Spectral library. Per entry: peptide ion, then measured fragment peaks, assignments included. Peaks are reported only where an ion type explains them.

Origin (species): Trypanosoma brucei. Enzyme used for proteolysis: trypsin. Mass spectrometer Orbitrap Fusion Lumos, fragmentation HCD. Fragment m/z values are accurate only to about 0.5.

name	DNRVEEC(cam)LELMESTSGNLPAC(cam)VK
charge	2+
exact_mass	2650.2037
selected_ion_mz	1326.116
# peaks
228.1 (19) = y2-H2O
406.2 (21) = y3
574.4 (100) = y5
575.3 (22) = y5 isotope
687.4 (21) = y6
858.6 (15) = y8
1016.6 (24) = b8
1133.5 (18) = y11
1145.5 (32) = b9
1146.5 (21) = b9 isotope
1258.7 (21) = b10
1262.5 (16) = y12
1268.9 (52) = y22²⁺
1317.3 (65) = parent-H2O²⁺
1389.7 (21) = b11
1518.7 (21) = b12
Confidence: 0.99

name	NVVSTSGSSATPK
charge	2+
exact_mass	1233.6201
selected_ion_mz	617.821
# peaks
129.2 (8) = y1-H2O
147.1 (7) = y1
186.2 (100) = a2
214.2 (50) = b2
226.2 (6) = y2-H2O
244.2 (24) = y2
296.2 (4) = b3-NH3
313.3 (15) = b3
345.3 (10) = y3
383.4 (4) = b4-NH3
473.3 (4) = a5
503.3 (7) = y5
560.3 (4) = a6
590.3 (5) = y6
647.4 (8) = y7
734.4 (11) = y8
735.4 (4) = y8 isotope
835.5 (10) = y9
836.5 (4) = y9 isotope
904.5 (5) = y10-H2O
922.5 (32) = y10
923.5 (14) = y10 isotope
1003.6 (5) = y11-H2O
1021.6 (27) = y11
1022.7 (14) = y11 isotope
1088.6 (11) = b12
Confidence: 0.99

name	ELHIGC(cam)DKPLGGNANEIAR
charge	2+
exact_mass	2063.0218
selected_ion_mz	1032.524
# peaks
175.1 (21) = y1
246.2 (25) = y2
362.2 (23) = b3-H2O
380.3 (100) = b3
381.2 (13) = b3 isotope
493.3 (19) = b4
602.3 (9) = y5
786.5 (10) = y15²⁺
825.3 (15) = b7
843.2 (21) = y16²⁺
844.5 (12) = y8
901.5 (10) = y9
911.7 (47) = y17²⁺
935.5 (13) = b8-H2O
953.5 (20) = b8
954.5 (12) = b8 isotope
1023.9 (77) = parent-H2O²⁺
1111.7 (100) = y11
1112.6 (40) = y11 isotope
1239.8 (42) = y12
1240.7 (23) = y12 isotope
1354.8 (12) = y13
1514.8 (10) = y14
1554.8 (11) = y15-NH3
1571.9 (73) = y15
1572.9 (45) = y15 isotope
1684.9 (26) = y16
1686.0 (14) = y16 isotope
Confidence: 0.99

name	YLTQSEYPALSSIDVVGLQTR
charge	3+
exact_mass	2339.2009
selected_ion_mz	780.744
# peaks
175.1 (21) = y1
249.2 (14) = a2
276.2 (11) = y2
277.1 (14) = b2
404.3 (17) = y3
517.3 (22) = y4
574.4 (100) = y5
593.4 (10) = b5
627.3 (12) = b11²⁺
673.5 (76) = y6
674.4 (21) = y6 isotope
704.4 (10) = b6-H2O
718.5 (13) = b13-H2O²⁺
722.4 (13) = b6
772.5 (40) = y7
867.5 (16) = b7-H2O
885.5 (28) = b7
887.6 (85) = y8
888.5 (31) = y8 isotope
1000.6 (19) = y9
1001.6 (11) = y9 isotope
1053.6 (25) = b9
1054.6 (14) = b9 isotope
1087.7 (18) = y10
1166.6 (12) = b10
1174.7 (23) = y11
1175.7 (13) = y11 isotope
Confidence: 0.99

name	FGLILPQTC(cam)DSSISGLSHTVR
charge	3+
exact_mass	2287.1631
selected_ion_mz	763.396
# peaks
175.2 (7) = y1
205.1 (12) = b2
318.2 (43) = b3
375.3 (6) = y3
403.3 (21) = a4
428.9 (5) = y8²⁺
431.3 (20) = b4
432.2 (7) = b4 isotope
512.3 (7) = y4
516.4 (10) = a5
544.3 (5) = b5
582.4 (12) = y16³⁺ or y5-NH3
599.3 (15) = y5
600.3 (6) = y5 isotope
712.4 (5) = y6
760.6 (11) = b14²⁺ or y14²⁺
769.4 (13) = y7 or b7
824.6 (6) = y15²⁺
856.5 (28) = y8
857.5 (10) = y8 isotope
864.1 (21) = y16-H2O²⁺
873.2 (100) = y16²⁺
920.6 (5) = y17-H2O²⁺
929.7 (22) = y17²⁺
969.6 (7) = y9
1056.6 (7) = y10
1143.7 (12) = y11
1144.6 (8) = y11 isotope
1258.7 (8) = y12
1259.7 (5) = y12 isotope
1418.7 (12) = y13
1419.7 (7) = y13 isotope
1519.7 (22) = y14 or b14
Confidence: 0.99